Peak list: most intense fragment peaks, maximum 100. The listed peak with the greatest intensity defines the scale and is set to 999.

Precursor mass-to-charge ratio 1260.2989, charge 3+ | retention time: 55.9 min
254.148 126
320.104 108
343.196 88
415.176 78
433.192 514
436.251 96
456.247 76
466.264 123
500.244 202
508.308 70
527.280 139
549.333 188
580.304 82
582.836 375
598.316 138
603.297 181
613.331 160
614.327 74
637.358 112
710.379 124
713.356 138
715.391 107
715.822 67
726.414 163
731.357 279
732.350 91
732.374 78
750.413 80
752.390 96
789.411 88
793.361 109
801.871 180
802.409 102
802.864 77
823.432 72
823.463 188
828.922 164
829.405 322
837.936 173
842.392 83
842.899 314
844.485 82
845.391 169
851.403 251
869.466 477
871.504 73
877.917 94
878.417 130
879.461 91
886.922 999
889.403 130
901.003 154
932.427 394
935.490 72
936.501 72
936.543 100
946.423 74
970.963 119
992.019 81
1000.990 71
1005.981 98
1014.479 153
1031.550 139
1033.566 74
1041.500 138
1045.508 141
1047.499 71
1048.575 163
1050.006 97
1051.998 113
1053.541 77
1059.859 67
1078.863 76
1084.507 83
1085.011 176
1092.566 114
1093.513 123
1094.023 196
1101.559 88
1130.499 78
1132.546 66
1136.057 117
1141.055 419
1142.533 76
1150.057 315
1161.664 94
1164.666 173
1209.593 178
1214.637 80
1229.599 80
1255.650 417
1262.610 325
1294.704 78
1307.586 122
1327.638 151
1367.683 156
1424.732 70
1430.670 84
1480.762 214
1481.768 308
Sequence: LSAAPC(cam)IRPSSS(ph)PPTVAPASASLPQPILSNQGILGDE [0.75]; else LSAAPC(cam)IRPSS(ph)SPPTVAPASASLPQPILSNQGILGDE [0.20]
Too few site-determining ions to place the modification firmly.
Organism: Homo sapiens | Measured neutral mass: 3777.875 Da
Annotation (top candidate): y3 = 320.104; y4 = 433.192; y6 = 603.297; y7 = 731.357; y8 = 845.391; y9 = 932.427; y10 = 1045.508; y12 = 1255.650; y14 = 1480.762; b4 = 343.196; b7 = 713.356; b8 = 869.466; b10 = 1053.541; b10^2+ = 527.280; b12 = 1307.586; b15^2+ = 801.871; b16^2+ = 851.403; b17^2+ = 886.922; b19^2+ = 970.963; b20^2+ = 1014.479; b21^2+ = 1050.006; b22^2+ = 1093.513; b23^2+ = 1150.057; b25^2+ = 1262.610; b27^2+ = 1367.683; y4-H2O = 415.176; b3-H2O = 254.148; b12-H3PO4 = 1209.593; b15-NH3^2+ = 793.361; b16-H3PO4^2+ = 802.409; b16-H2O^2+ = 842.392; b16-NH3^2+ = 842.899; b17-H3PO4^2+ = 837.936; b17-H2O^2+ = 877.917; b17-NH3^2+ = 878.417; b20-NH3^2+ = 1005.981; b21-NH3^2+ = 1041.500; b22-H2O^2+ = 1084.507; b22-NH3^2+ = 1085.011; b23-H2O^2+ = 1141.055; int(LPQP) = 436.251; int(PPTVA) = 466.264; b22^2+ isotope = 1094.023; y14 isotope = 1481.768

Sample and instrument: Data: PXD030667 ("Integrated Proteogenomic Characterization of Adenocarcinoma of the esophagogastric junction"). Origin (species): Homo sapiens. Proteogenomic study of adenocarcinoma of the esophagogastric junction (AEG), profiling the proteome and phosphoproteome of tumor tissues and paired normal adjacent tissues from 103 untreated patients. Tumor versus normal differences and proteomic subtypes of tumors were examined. Digestion was done with trypsin. Note that the instrument was autoflex.